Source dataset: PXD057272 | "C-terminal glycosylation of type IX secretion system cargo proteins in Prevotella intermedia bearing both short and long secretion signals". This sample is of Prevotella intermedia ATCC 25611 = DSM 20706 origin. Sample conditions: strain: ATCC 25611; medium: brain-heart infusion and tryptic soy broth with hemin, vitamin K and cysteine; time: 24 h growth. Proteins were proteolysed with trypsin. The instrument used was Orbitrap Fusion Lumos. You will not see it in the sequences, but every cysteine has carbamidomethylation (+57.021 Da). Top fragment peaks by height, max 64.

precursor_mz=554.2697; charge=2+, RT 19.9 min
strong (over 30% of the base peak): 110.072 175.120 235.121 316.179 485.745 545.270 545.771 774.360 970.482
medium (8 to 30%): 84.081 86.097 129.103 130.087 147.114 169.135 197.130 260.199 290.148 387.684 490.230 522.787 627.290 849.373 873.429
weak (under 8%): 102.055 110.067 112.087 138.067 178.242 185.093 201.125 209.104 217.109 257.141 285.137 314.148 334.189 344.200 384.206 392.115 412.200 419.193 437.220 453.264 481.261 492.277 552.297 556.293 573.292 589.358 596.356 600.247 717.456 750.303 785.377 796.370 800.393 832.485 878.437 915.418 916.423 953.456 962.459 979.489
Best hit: HPVFHAEDR (firm, 99%)
Chemical formula: C49H70N16O14 | Theoretical neutral mass: 1106.5257 Da | Share of listed intensity explained: 78% | Backbone bonds with an ion: 8 of 8 | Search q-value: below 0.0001 | Precursor neutral mass: 1106.525 Da | Order not shown by the fragments: none
Labelled peaks: 102.055: imm E, 110.072: imm H, 112.087: imm R-NH3, 169.135: int(PV-CO), 175.120: y1+, 197.130: int(PV), 209.104: int(HA), 217.109: b2-H2O+, 235.121: b2+, 257.141: int(FH-CO), 285.137: int(FH), 290.148: y2+, 314.148: y5++, 316.179: b3-H2O+, 334.189: b3+, 344.200: int(PVF), 384.206: int(VFH), 387.684: y6++, 419.193: y3+, 437.220: y7++, 453.264: a4+, 481.261: b4+, 485.745: y8++, 490.230: y4+, 545.270: p-H2O++, 545.771: p-H2O++ isotope, 552.297: int(PVFHA), 627.290: y5+, 774.360: y6+, 800.393: b7-H2O+, 873.429: y7+, 915.418: b8-H2O+, 916.423: b8-H2O+ isotope, 953.456: y8-NH3+, 970.482: y8+
Probable second peptide in the scan: M(+15.99)EDKTEVIK (2+), giving 147.114: y1+, 260.199: y2+, 392.115: b3+, 589.358: y5+, 717.456: y6+, 750.303: b6+, 832.485: y7+, 849.373: b7+, 962.459: b8+